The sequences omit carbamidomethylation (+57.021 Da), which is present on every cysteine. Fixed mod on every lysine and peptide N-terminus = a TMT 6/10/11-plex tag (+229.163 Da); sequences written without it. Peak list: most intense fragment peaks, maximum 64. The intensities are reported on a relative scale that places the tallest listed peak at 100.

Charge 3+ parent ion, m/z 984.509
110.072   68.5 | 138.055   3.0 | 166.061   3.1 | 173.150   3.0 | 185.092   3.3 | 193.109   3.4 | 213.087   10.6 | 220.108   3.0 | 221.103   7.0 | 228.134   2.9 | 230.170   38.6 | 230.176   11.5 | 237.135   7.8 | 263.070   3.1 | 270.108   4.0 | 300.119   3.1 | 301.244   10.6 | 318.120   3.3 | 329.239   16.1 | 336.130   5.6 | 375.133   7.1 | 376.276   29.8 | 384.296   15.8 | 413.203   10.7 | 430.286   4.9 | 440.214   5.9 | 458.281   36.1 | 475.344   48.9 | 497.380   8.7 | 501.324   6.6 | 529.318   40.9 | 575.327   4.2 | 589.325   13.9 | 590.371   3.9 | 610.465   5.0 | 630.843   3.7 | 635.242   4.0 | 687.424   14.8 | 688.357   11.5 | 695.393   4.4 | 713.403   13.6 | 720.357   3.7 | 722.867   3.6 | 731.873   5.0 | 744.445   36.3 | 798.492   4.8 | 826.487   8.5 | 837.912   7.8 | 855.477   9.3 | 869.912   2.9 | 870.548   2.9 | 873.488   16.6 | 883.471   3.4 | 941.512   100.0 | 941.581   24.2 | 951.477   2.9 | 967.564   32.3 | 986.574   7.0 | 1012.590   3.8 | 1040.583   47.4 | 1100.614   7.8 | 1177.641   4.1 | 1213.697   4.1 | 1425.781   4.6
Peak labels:
- y1, 376.276
- y2, 475.344
- y3, 590.371
- y4, 687.424
- y5, 744.445
- y6, 873.488
- y7, 986.574
- y8, 1100.614
- y9, 1213.697
- y11, 1425.781
- b1, 329.239
- b2, 458.281
- b3, 529.318
- b5, 713.403
- b6, 826.487
- b7, 941.512
- b8, 1040.583
- b9, 1177.641
- b9(2+), 589.325
- b11(2+), 720.357
- b14(2+), 869.912
- y6-H2O, 855.477
- b5-H2O, 695.393
- a1, 301.244
- a2, 430.286
- a3, 501.324
- a6, 798.492
- a8, 1012.590
- int PS, 185.092
- int PD, 213.087
- int IN, 228.134
- int VH, 237.135
- int M[+15.9949]D, 263.070
- int GPD, 270.108
- int DSP, 300.119
- int PSLD, 413.203
- int PDIN, 440.214
- Imm-H, 110.072
- whole tag, 230.170
First choice: VEAPSLDVHM[+15.9949]DSPDINIEGPDVK
Match probability: 0.99
PTMs: oxidation on M10
Molecular formula: C122[13C]8H209N29[15N]2O44S
Measured neutral mass: 2950.505 Da
Order taken from the database: P4-S5, M10-D11, P13-D14

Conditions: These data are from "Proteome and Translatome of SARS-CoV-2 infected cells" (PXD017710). The sample was prepared from Homo sapiens. Sample details: run type: fraction series; material: cells; fraction: 3. Proteins were cut into peptides with trypsin. Acquired on Q Exactive HF with HCD.